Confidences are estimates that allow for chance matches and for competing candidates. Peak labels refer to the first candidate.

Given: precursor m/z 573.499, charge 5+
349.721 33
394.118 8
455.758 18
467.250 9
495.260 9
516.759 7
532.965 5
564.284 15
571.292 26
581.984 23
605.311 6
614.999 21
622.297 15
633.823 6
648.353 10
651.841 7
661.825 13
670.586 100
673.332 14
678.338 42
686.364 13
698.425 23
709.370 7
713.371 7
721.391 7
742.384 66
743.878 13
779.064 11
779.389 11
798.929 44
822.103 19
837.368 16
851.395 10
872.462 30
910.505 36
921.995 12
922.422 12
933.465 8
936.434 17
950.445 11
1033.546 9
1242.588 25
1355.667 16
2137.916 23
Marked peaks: y13++ 742.384, y14++ 798.929, y12++ 678.338, y8 910.505, y6++ 349.721, y15++ 872.462, y11 1242.588, y6 698.425, y15+++ 581.984, y16+++ 614.999, y8++ 455.758, y12 1355.667, y10++ 564.284, y18+++ 686.364, b8 922.422, y16++ 921.995, y20+++ 779.064, y13+++ 495.260
Best match: ALSEKYDDVVFLKLDCNPDNRPLAK
Estimated confidence: 99%
Theoretical neutral mass: 2862.4586 Da
Share of listed intensity explained: 54%
Order taken from the database: A1-K5, Y6-D7, C16-N17, P18-D19, N20-K25

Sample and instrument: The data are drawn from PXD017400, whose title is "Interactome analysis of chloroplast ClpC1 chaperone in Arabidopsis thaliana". Sample: Arabidopsis thaliana. Recorded for this sample: material: rosette leaf, StrepTactin affinity eluate. Enzyme: trypsin. The mass spectrometer was Q Exactive.